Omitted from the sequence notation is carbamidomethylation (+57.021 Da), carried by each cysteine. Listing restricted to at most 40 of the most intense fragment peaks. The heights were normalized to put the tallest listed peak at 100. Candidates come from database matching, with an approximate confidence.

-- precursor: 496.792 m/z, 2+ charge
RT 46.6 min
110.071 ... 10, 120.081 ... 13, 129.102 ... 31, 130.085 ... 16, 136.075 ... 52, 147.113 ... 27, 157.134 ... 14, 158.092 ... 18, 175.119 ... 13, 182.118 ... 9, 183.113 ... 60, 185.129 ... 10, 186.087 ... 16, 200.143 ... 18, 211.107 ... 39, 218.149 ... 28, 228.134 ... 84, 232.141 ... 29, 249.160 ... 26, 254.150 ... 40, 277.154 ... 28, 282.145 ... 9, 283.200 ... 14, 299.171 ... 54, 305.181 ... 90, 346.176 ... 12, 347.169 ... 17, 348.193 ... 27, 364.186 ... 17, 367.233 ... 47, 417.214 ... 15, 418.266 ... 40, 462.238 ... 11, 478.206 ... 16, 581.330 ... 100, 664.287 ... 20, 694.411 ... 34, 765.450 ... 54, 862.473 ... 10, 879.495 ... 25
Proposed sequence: LNAIYLSAK
Assignment confidence: near certain
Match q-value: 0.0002; From protein: Plasma protease C1 inhibitor (SERPING1, P05155); Protein positions: 290-298; Taxon: Homo sapiens; Precursor neutral mass: 991.569 Da; Termini: one end was not made by the enzyme
Interpreted peaks:
- y1, 147.113
- y2, 218.149
- y3, 305.181
- y4, 418.266
- y5, 581.330
- y6, 694.411
- y7, 765.450
- y8, 879.495
- b2, 228.134
- b3, 299.171
- y1-H2O, 129.102
- y1-NH3, 130.085
- y8-NH3, 862.473
- b2-NH3, 211.107
- b3-NH3, 282.145
- int(AI-CO), 157.134
- int(NA-CO), 158.092
- int(AI), 185.129
- int(NA), 186.087
- int(IY-CO), 249.160
- int(IY), 277.154
- int(YLS-H2O), 346.176
- int(AIY), 348.193
- int(YLS), 364.186
- int(NAIY), 462.238
- imm Y, 136.075

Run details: The sample is from Homo sapiens. Recorded for this sample: material: urine; method: Orbitrap Exploris 480, FAIMS 3 compensation voltages, 180 min gradient. Digest: trypsin. Fragmented using HCD.